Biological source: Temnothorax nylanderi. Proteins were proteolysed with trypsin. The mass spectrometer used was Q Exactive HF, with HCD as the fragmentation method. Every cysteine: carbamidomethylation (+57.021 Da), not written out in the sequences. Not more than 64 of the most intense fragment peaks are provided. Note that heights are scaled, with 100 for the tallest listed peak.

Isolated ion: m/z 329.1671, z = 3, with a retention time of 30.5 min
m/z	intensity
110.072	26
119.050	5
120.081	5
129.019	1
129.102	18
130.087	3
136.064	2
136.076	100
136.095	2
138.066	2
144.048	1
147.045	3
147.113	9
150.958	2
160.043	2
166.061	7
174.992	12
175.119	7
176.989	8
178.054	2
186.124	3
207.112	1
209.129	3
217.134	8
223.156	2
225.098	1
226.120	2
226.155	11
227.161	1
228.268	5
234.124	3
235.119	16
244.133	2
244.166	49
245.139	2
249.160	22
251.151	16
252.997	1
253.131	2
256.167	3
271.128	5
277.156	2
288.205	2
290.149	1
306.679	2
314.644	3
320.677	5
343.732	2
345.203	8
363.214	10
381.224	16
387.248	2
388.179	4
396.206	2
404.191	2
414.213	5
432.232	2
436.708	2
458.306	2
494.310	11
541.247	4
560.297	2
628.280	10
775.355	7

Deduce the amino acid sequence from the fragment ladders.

The precursor has m/z 329.1671 and charge 3+, which gives a neutral mass of 984.479 Da.

The y ladder begins at 19.018 (water plus a proton) and is read from the C-terminus:
y1 175.119: +156.101 = R
y2 290.149: +115.030 = D
y3 404.191: +114.042 = N
y4 541.247: +137.056 = H
y5 628.280: +87.033 = S
y6 775.355: +147.075 = F
Interval from the last y ion to the full peptide (MH+): 210.13 = a gap that could be L/I + P

These steps get as far as (210.13 Da)FSHNDR, leaving the gaps open.

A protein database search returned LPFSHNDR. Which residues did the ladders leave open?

LP accounts for the 210.13 gap (calc. 210.137).
Total: 984.478 Da calculated, 984.479 Da from the precursor.

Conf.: secure
Fragment ions: 110.072: Imm-H; 628.280: y5; 775.355: y6; 175.119: y1; 120.081: Imm-F; 271.128: y4++; 388.179: y6++; 541.247: y4; 314.644: y5++; 404.191: y3; 436.708: y7++; 290.149: y2